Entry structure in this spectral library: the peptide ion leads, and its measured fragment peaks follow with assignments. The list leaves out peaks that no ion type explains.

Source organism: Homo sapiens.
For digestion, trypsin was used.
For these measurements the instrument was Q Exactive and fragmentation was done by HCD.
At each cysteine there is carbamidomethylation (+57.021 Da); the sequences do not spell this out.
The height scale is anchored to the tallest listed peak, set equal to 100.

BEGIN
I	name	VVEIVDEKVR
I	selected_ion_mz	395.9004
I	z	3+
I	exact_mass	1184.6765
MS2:
102.055 = 11.22 = immonium E
112.088 = 2.97 = immonium R-NH3
158.092 = 2.18 = y1-NH3
171.149 = 100.00 = a2
175.119 = 35.91 = y1
185.165 = 12.71 = IV-CO internal
199.144 = 24.41 = b2
201.123 = 23.30 = VE-CO internal
213.160 = 4.90 = IV internal
215.139 = 78.37 = EI-CO internal
225.123 = 6.47 = EI-H2O internal
229.118 = 33.18 = VE internal
243.134 = 18.74 = EI internal
245.078 = 3.38 = DE internal
257.161 = 19.17 = y2-NH3
266.166 = 5.54 = y4++
274.188 = 15.54 = y2
323.680 = 12.54 = y5++
328.187 = 5.15 = b3
342.203 = 6.26 = VEI internal
364.209 = 1.48 = y6-H2O++
373.169 = 1.32 = DEK internal
373.215 = 21.28 = y6++
385.256 = 1.09 = y3-NH3
402.283 = 17.25 = y3
429.756 = 9.52 = y7++
485.272 = 23.24 = y8-H2O++
494.276 = 7.30 = y8++
513.316 = 3.38 = y4-H2O
514.303 = 2.82 = y4-NH3
531.326 = 38.50 = y4
543.812 = 3.22 = y9++
628.344 = 3.13 = y5-H2O
629.331 = 3.80 = y5-NH3
646.352 = 68.65 = y5
727.411 = 1.26 = y6-H2O
728.394 = 3.23 = y6-NH3
745.421 = 72.17 = y6
858.504 = 17.37 = y7
969.531 = 1.30 = y8-H2O
987.546 = 5.41 = y8
END
Assignment confidence: 99%

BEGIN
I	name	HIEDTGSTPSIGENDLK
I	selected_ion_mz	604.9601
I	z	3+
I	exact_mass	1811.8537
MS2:
102.056 = 6.38 = immonium E
110.072 = 100.00 = immonium H
129.102 = 79.35 = y1-H2O
130.087 = 23.89 = y1-NH3
141.066 = 5.54 = TG-H2O internal
147.113 = 40.38 = y1
157.097 = 24.96 = PS-CO internal
159.076 = 9.53 = TG internal
167.081 = 23.46 = PS-H2O internal
173.128 = 9.79 = SI-CO internal
185.092 = 55.76 = PS internal
187.071 = 7.37 = GE internal
201.125 = 5.72 = SI internal
223.155 = 49.61 = a2
230.077 = 6.93 = ND internal
251.151 = 49.73 = b2
260.197 = 40.65 = y2
289.632 = 19.27 = b5-H2O++
361.657 = 11.94 = b7-H2O++
362.181 = 20.57 = b3-H2O
412.181 = 9.38 = b8-H2O++
416.139 = 8.25 = GEND internal
486.753 = 49.19 = y9++
489.263 = 7.35 = y4
495.216 = 32.81 = b4
596.272 = 10.84 = b5
625.295 = 8.58 = a6
635.280 = 13.12 = b6-H2O
653.291 = 34.57 = b6
675.332 = 83.64 = y6
722.309 = 38.65 = b7-H2O
740.318 = 18.29 = b7
788.406 = 31.96 = y7
823.354 = 23.11 = b8-H2O
841.367 = 10.04 = b8
875.444 = 61.43 = y8
972.508 = 48.75 = y9
END
Assignment confidence: 99%

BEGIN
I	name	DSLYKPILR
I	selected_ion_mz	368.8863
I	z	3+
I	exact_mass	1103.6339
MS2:
136.076 = 36.18 = immonium Y
158.092 = 2.74 = y1-NH3
173.129 = 17.95 = SL-CO internal
175.072 = 35.49 = a2
175.119 = 27.91 = y1
183.113 = 9.98 = SL-H2O internal
183.149 = 8.92 = PI-CO internal
201.123 = 6.46 = SL internal
203.066 = 7.82 = b2
211.144 = 5.69 = PI internal
249.160 = 10.33 = LY-CO internal
249.673 = 11.85 = y4++
271.177 = 8.08 = y2-NH3
277.155 = 2.24 = LY internal
288.203 = 17.49 = y2
292.165 = 12.95 = YK internal
305.205 = 2.32 = y5-NH3++
313.720 = 7.73 = y5++
324.229 = 1.94 = PIL internal
395.253 = 3.11 = y6++
401.287 = 9.51 = y3
481.316 = 3.37 = y4-NH3
498.340 = 100.00 = y4
626.433 = 15.05 = y5
789.495 = 6.28 = y6
END
Assignment confidence: 99%

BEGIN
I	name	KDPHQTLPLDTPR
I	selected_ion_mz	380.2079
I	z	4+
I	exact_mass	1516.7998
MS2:
101.071 = 21.22 = immonium Q
110.072 = 51.95 = immonium H
112.087 = 12.12 = immonium R-NH3
158.092 = 18.16 = y1-NH3
175.119 = 89.99 = y1
226.118 = 13.18 = b2-H2O
227.104 = 15.80 = b2-NH3
235.118 = 38.21 = PH internal
244.129 = 18.64 = b2
255.144 = 50.20 = y2-NH3
272.173 = 60.06 = y2
303.654 = 17.05 = b5++
326.171 = 14.36 = PLD internal
345.171 = 66.94 = b6-H2O++
354.177 = 100.00 = b6++
373.220 = 59.13 = y3
401.714 = 43.60 = b7-H2O++
402.210 = 36.91 = b7-NH3++
410.719 = 63.04 = b7++
470.236 = 48.93 = y4-H2O
488.247 = 99.37 = y4
707.349 = 13.10 = b6
END
Assignment confidence: 99%

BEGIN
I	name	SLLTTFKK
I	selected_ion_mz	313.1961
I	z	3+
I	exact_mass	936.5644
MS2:
120.081 = 15.43 = immonium F
129.102 = 58.11 = y1-H2O
130.086 = 10.05 = y1-NH3
147.113 = 6.99 = y1
173.129 = 100.00 = a2
187.144 = 17.86 = LT-CO internal
197.128 = 1.98 = LT-H2O internal
201.123 = 8.04 = b2
215.139 = 5.11 = LT internal
257.196 = 2.17 = y2-H2O
262.165 = 1.73 = y4++
275.208 = 15.42 = y2
276.171 = 12.38 = FK internal
284.187 = 1.59 = y7+++
369.230 = 2.09 = y6++
422.276 = 8.57 = y3
523.321 = 11.26 = y4
624.369 = 22.09 = y5
END
Assignment confidence: 99%